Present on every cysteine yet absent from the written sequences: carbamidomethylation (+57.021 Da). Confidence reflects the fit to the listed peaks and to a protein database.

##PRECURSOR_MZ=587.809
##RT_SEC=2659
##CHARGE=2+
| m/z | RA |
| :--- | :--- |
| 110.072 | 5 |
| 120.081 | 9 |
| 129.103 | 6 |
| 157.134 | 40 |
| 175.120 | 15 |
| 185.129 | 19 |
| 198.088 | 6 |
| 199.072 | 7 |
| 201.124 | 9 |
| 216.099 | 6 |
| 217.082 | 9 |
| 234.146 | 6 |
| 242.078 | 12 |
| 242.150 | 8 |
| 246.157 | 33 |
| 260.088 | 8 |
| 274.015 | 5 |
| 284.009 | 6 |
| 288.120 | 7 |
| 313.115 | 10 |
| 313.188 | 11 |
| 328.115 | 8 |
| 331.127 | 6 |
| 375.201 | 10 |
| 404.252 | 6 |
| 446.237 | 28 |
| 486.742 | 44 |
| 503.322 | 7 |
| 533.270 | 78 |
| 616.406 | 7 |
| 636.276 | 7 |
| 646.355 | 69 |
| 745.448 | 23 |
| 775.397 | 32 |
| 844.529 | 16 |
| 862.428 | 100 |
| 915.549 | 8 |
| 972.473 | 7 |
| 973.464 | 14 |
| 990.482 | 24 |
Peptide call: ALQSELSAEAR (near certain, 99%)
Modifications: none
Theoretical neutral mass: 1173.5990 Da
Backbone bonds with an ion: 9 of 10
Species: Homo sapiens
Residues the ladder does not order: A1-L2
Ions assigned:
a2: 157.13
y1: 175.12
b2: 185.13
internal-QS-H2O: 198.09
internal-SE-H2O: 199.07
internal-LS: 201.12
internal-QS: 216.10
internal-SE: 217.08
internal-LQ: 242.15
y2: 246.16
internal-SAE: 288.12
b3: 313.19
y3: 375.20
y4: 446.24
y9-H2O++: 486.74
y5: 533.27
y6: 646.36
y7: 775.40
y8: 862.43
y9-H2O: 972.47
y9-NH3: 973.46
y9: 990.48

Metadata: Sample organism: Homo sapiens. The technique used to fragment the peptides was HCD.